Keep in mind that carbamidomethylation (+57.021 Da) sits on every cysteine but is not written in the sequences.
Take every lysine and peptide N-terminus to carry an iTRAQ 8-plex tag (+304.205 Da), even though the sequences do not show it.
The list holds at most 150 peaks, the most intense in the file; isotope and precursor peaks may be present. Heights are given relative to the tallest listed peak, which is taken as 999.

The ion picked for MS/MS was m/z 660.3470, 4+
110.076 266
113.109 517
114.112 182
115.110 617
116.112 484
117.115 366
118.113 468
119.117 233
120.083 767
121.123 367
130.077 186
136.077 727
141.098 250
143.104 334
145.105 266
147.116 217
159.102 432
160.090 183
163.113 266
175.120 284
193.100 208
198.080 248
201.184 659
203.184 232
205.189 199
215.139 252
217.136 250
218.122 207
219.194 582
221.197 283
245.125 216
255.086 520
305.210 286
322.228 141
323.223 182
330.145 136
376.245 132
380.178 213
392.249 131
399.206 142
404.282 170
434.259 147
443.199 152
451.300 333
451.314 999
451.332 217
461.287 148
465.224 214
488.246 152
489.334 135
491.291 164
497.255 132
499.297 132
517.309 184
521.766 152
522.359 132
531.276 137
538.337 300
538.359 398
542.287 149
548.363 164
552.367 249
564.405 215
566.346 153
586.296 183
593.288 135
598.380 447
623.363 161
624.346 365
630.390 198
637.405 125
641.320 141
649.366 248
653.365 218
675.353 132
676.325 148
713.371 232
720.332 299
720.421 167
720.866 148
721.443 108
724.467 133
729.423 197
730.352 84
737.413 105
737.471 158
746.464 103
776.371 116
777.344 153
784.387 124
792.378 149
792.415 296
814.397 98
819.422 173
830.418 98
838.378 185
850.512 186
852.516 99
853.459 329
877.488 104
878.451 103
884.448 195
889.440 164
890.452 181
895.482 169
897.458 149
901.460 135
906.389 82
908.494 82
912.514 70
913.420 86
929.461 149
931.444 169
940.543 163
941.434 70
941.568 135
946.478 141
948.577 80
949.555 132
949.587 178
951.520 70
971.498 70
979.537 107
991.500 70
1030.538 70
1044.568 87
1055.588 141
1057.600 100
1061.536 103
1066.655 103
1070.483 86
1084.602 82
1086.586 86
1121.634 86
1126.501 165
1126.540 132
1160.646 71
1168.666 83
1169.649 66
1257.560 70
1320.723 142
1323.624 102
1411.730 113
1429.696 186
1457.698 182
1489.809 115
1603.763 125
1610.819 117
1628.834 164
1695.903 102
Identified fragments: reporter ion 113.11, reporter ion 114.11, reporter ion 115.11, reporter ion 116.11, reporter ion 117.12, reporter ion 118.11, reporter ion 119.12, reporter ion 121.12, cleaved tag 305.21, y1 451.31, b4++ 465.22, b1 491.29, b5++ 521.77, b6++ 586.30, b7-H2O++ 641.32, a2 649.37, y3 713.37, b3 792.38, b11++ 814.40, a4 901.46, b4 929.46, a9 1429.70, b9 1457.70
Call: WWDHLEQGTLGQVADM[Oxidation]K - 0.90
Modified residues: oxidation on M16; Mass error: +4.5 ppm; Intensity explained: 22%; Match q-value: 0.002; Measured neutral mass: 2637.359 Da; Stretches of unproven order: W2-D3, Q7-T9, L10-G11, Q12-A14, D15-M16

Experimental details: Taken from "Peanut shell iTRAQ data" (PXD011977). Organism(s): Arachis hypogaea. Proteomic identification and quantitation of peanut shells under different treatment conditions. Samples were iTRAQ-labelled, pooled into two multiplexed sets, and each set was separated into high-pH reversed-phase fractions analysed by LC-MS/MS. The sample: run type: fraction series; material: shell; extract: high-pH reversed-phase peptide fraction; itraq channels: mixed treatment conditions. Proteolysis was carried out with trypsin. Tandem mass spectra were obtained on TripleTOF 5600.